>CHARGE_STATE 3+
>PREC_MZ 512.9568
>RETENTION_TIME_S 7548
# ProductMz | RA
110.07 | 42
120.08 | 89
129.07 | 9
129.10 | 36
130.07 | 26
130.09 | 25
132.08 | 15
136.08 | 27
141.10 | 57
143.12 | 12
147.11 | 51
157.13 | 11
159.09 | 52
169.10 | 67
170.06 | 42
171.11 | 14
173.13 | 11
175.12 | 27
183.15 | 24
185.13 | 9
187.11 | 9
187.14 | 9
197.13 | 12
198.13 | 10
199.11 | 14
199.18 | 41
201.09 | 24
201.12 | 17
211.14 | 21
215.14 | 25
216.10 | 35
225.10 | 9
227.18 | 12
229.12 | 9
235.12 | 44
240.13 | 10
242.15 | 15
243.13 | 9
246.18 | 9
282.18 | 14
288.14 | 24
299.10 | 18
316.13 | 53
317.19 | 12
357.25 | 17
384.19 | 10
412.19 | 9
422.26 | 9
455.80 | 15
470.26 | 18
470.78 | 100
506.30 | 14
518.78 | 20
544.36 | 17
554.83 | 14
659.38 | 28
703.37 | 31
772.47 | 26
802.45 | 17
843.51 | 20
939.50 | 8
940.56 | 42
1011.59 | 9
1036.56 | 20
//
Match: WEIPAPALDQIRK
Estimated confidence: high, 99%
Error: +1.7 ppm | Share of listed intensity explained: 35% | Backbone bonds with an ion: 9 of 12 | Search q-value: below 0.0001 | Source protein: carnitine O-palmitoyltransferase (cpt-1, Q9U2F2) | Order taken from the database: W1-E2, Q10-R12
Ions assigned: 470.78 y8++, 316.13 b2, 159.09 W immonium, 147.11 y1, 940.56 y8, 129.10 y1-H2O, 659.38 y5, 772.47 y6, 130.09 y1-NH3, 288.14 a2, 843.51 y7, 544.36 y4, 506.30 y9++, 282.18 internal IPA, 554.83 y10++, 240.13 internal APA, 1011.59 y9, 422.26 y7++
Apparently also in the isolation window: LLQFPHVSIADAAR, 3+, precursor 513.29. Ions: 175.12 y1, 227.18 b2, 317.19 y3, 703.37 y7, 802.45 y8, 1036.56 y10

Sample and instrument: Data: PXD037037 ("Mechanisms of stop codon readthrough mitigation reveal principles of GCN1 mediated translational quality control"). Species listed for the study: Caenorhabditis elegans and Homo sapiens. Digest: trypsin. Fragmentation: HCD; instrument: Q Exactive HF.